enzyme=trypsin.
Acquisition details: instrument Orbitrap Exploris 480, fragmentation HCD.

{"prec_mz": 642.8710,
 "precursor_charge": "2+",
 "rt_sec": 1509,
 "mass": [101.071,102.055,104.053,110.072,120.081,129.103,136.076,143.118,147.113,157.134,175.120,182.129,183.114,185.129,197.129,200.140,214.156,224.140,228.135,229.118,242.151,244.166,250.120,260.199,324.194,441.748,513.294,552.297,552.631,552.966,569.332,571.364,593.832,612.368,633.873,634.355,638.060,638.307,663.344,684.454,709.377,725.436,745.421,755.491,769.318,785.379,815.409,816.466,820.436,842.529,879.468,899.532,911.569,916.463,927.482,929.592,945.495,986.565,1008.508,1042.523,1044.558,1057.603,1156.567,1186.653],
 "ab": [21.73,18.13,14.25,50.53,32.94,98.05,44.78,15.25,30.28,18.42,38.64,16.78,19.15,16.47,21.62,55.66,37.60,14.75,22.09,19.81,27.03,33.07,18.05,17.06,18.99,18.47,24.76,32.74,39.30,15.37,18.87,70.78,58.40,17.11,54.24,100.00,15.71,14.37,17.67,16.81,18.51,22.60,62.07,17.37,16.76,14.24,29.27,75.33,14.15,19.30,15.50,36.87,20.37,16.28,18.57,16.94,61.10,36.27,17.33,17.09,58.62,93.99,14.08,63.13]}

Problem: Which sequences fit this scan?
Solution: {"QVASGSAIPSLVR": "99%"}

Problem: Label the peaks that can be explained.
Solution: 634.36 precursor-NH3(2+), 1057.60 y11, 571.36 y5, 200.14 a2, 633.87 precursor-H2O(2+), 175.12 y1, 899.53 y9, 986.57 y10, 228.14 b2, 101.07 a1, 755.49 y7

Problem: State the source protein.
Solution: Thiamine pyrophosphate-requiring enzyme (DVU_3293, Q725Y1, Nitratidesulfovibrio vulgaris), residues 127 to 139.